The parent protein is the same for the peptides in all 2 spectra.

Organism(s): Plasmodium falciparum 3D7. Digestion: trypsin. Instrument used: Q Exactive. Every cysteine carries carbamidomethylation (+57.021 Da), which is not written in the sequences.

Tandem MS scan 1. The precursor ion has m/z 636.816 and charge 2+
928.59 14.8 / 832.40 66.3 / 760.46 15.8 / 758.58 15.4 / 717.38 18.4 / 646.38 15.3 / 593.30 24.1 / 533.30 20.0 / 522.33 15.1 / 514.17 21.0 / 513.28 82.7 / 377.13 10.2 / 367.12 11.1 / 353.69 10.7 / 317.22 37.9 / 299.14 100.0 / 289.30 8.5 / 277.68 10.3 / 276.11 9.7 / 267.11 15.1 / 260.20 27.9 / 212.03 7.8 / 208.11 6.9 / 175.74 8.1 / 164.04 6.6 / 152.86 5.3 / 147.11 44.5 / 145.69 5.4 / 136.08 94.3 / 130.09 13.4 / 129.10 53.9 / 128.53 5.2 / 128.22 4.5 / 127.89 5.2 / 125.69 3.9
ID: SCHELITDGLK
Confidence in the match: 99%
Also possible: -
Fragment matches:
513.28 → y9(2+)
129.10 → y1-H2O
147.11 → y1
317.22 → y3
260.20 → y2
593.30 → y10(2+)
514.17 → b4
533.30 → y5
646.38 → y6
130.09 → y1-NH3
367.12 → b3-H2O

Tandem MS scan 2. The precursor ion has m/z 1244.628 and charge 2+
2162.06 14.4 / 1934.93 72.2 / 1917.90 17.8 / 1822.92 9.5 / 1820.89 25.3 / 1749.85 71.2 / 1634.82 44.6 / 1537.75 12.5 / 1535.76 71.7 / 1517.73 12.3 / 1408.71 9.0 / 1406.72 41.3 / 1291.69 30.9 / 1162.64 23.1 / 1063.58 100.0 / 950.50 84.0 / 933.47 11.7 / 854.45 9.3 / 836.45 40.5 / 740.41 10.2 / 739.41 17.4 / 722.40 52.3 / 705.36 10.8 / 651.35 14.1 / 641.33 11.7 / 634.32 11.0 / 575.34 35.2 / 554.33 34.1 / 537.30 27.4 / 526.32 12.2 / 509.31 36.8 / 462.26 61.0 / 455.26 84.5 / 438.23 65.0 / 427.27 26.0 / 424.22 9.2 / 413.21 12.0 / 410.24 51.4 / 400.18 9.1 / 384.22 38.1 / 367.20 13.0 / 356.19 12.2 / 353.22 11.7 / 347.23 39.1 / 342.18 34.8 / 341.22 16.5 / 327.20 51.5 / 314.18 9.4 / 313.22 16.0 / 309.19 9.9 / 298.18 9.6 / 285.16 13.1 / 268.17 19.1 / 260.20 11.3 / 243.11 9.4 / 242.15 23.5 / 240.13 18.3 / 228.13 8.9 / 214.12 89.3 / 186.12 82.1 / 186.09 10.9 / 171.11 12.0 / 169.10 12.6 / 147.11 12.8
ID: NVLGAVNADVEDEVLNNFIDSLK
Confidence in the match: 99%
Also possible: -
Fragment matches:
1063.58 → y9
214.12 → b2
455.26 → b5
950.50 → y8
186.12 → a2
1934.93 → y17
1535.76 → y13
1749.85 → y15
438.23 → b5-NH3
462.26 → y4
327.20 → b3
1634.82 → y14
1406.72 → y12
836.45 → y7
347.23 → y3
384.22 → b4
575.34 → y5
342.18 → int LNN
554.33 → b6
1291.69 → y11
537.30 → b6-NH3
427.27 → a5
1820.89 → y16
242.15 → int LGA
1162.64 → y10
1917.90 → y17-NH3
739.41 → b8
341.22 → int VLGA
2162.06 → y20
651.35 → b7-NH3
285.16 → int AVN
367.20 → b4-NH3
147.11 → y1
356.19 → int AVNA
171.11 → int LG
933.47 → y8-NH3
260.20 → y2
186.09 → int NA
309.19 → b3-H2O
400.18 → int VNAD
228.13 → int LN

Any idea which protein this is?
Large ribosomal subunit protein P2 (MAL3P3.19, O00806).

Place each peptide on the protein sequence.
NVLGAVNADVEDEVLNNFIDSLK (27-49), SCHELITDGLK (52-62).

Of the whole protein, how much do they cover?
34 of 112 residues (30%).